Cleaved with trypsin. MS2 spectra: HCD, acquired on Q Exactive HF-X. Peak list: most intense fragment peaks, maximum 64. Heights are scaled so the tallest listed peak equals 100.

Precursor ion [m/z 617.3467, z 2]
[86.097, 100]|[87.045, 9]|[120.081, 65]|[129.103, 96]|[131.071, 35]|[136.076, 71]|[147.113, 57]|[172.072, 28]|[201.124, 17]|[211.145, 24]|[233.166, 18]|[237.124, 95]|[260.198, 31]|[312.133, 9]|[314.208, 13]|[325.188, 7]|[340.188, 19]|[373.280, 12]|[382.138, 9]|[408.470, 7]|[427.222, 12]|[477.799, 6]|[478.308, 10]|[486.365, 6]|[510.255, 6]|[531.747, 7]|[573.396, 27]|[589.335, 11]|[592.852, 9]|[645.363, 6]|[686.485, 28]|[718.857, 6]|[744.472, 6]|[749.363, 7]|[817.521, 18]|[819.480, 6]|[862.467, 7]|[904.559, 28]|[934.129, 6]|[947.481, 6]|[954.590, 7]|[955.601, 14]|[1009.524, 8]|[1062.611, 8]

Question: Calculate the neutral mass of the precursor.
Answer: Multiplying (m/z − 1.00728) by 2 gives a neutral mass of 1232.679 Da.

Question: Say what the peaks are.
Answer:
mz,ion
86.097,immonium L/I
129.103,y1-H2O
147.113,y1
172.072,b2
260.198,y2
312.133,b4-H2O
314.208,ISL internal
373.280,y3
486.365,y4
573.396,y5
686.485,y6
817.521,y7
904.559,y8
1062.611,y10

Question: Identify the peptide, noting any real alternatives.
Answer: GNGTSMISLIIK (99%)

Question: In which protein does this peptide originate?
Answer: Eukaryotic peptide chain release factor subunit 1 (PF3D7_0212300, O96203), residues 25 to 36.